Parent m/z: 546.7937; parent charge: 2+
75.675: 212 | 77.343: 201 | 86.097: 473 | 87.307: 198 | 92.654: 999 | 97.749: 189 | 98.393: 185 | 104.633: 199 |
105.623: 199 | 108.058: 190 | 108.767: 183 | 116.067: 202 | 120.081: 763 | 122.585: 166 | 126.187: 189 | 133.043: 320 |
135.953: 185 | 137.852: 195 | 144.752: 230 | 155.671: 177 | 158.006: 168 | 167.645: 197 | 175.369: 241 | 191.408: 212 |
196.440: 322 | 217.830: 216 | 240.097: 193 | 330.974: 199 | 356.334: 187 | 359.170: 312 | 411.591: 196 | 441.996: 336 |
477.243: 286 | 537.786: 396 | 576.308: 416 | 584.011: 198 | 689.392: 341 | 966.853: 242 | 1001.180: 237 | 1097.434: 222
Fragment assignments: 477.243 (y4), 576.308 (y5), 689.392 (y6), 240.097 (b3-NH3), 537.786 (prec-H2O²⁺), 86.097 (immonium L/I), 120.081 (immonium F)
Top candidate: QGAFLVNTSR [strong]
Elemental formula: C47H77N15O15; Precursor error: +0.4 ppm; Bonds covered: 3 of 9; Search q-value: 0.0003; Species: Sparus aurata; Observed mass: 1091.573 Da; Order not fixed by the main ion series: Q1-F4, N7-R10

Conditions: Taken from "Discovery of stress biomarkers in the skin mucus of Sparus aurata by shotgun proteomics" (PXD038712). The sample was sourced from Sparus aurata. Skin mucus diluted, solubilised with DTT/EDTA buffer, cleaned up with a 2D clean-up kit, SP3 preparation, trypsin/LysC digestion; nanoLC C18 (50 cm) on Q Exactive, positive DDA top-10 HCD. Digestion of the proteins employed trypsin. Mass spectrometer used: Q Exactive.